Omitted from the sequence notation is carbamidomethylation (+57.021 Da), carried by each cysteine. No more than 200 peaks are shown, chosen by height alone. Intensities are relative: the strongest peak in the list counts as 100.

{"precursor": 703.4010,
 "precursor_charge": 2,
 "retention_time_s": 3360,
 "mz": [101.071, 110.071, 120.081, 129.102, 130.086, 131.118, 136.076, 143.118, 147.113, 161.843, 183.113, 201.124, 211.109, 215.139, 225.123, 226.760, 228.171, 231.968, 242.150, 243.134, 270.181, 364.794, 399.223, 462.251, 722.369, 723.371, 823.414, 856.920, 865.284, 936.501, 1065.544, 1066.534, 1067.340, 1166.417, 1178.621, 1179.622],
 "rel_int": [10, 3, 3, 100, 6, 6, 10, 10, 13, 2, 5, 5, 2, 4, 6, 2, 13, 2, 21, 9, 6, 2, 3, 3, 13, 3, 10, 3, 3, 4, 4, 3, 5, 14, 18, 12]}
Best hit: VKLELTPYSLDK (99%)
Elemental formula: C65H108N14O20
Calculated mass: 1404.7864 Da
Error: +0.7 ppm
Source protein: Translation initiation factor IF-1 (infA, P65108)
Taxon: Helicobacter pylori
Measured neutral mass: 1404.787 Da
Order not fixed by the main ion series: V1-K2, P7-Y8, S9-D11
Peaks accounted for:
  129.102 y1-H2O
  130.086 y1-NH3
  136.076 immonium Y
  147.113 y1
  228.171 b2
  462.251 y4
  722.369 y6
  723.371 y6 13C
  823.414 y7
  936.501 y8
  1065.544 y9
  1178.621 y10
  1179.622 y10 13C

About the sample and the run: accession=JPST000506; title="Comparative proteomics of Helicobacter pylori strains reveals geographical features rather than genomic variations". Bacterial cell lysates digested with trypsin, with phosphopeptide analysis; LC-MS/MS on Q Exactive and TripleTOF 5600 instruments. The sample: organism: Helicobacter pylori. The proteins had been digested by trypsin.